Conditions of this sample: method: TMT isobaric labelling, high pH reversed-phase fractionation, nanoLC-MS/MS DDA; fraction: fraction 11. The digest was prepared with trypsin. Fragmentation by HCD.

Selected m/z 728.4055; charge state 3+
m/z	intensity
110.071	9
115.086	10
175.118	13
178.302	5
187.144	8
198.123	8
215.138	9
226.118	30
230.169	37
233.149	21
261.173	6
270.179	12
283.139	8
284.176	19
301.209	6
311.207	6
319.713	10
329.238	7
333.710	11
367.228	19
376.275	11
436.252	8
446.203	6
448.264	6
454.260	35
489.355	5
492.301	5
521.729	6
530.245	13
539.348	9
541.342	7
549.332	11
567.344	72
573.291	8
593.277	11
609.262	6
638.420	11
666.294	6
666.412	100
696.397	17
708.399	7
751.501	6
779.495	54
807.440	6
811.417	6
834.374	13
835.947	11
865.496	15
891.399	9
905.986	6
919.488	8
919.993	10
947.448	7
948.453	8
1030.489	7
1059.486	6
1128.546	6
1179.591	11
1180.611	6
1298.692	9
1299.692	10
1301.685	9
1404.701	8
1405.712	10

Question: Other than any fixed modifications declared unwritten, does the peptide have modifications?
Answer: Yes. What should be reported: a TMT 6/10/11-plex tag on the N-terminus.

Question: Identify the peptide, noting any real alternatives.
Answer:
#1 (+229.16)-HSLVLPQGGVEEHGPAITL (99%)

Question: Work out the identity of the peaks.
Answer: 666.412 = b4, 567.344 = b3, 779.495 = b5, 230.169 = tag ion, 454.260 = b2, 226.118 = int(PQ), 233.149 = y2, 367.228 = b1, 284.176 = b3²⁺, 333.710 = b4²⁺, 638.420 = a4, 549.332 = b3-H2O, 1179.591 = y12, 919.993 = b16²⁺ 13C, 1405.712 = y14 13C, 215.138 = y2-H2O, 539.348 = a3, 110.071 = immonium H, 283.139 = int(PQG), 1404.701 = y14, 198.123 = int(PQ-CO), 436.252 = b2-H2O, 919.488 = b16²⁺, 708.399 = y7, 751.501 = a5

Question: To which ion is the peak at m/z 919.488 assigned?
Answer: The signal at m/z 919.488 is annotated b16²⁺: the first 16 residues (HSLVLPQGGVEEHGPA), charge 2+.

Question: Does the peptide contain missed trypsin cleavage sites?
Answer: No, none.